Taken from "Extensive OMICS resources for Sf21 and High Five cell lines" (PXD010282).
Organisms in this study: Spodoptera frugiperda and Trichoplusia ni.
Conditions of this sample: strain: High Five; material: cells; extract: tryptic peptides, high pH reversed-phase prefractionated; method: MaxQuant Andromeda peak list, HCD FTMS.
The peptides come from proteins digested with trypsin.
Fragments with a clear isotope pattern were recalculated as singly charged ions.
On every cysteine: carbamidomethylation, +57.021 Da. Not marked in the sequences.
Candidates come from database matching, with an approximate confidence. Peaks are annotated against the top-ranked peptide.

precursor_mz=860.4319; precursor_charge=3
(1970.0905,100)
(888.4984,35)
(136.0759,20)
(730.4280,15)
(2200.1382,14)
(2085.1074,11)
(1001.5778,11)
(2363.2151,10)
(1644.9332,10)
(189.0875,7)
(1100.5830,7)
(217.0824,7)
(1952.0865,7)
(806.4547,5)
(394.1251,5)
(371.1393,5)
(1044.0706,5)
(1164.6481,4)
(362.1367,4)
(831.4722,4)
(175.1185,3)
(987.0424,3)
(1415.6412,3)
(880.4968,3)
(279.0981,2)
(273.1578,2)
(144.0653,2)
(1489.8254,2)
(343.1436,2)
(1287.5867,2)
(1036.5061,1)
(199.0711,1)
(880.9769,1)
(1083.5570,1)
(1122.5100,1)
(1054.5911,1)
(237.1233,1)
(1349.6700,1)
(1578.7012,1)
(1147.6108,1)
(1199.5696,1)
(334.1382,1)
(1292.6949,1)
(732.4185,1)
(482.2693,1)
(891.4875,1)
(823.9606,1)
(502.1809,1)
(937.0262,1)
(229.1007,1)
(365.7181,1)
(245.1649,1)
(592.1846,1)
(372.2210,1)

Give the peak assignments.
136.08	imm Y
175.12	y1
189.09	a2
199.07	b2-18
217.08	b2
229.10	int. PM
279.10	int. YD
362.14	b3-18
365.72	y6^2+
372.22	y3-17
394.13	int. YDD
482.27	int. PIDR
592.18	b5-18
730.43	y6
831.47	y7
880.50	y15^2+
888.50	y8
937.03	y16^2+
1001.58	y9
1100.58	y19^2+
1147.61	y10-17
1164.65	y10
1287.59	b11
1292.69	y11
1415.64	b12
1578.70	b13
1644.93	y14
1952.09	y17-18
1970.09	y17
2085.11	y18
2200.14	y19
2363.22	y20

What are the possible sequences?
DTYDDPIDRPVQYIGTPMLTLR
Confidence in the match: firm

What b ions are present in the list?
b2, b11, b12 and b13.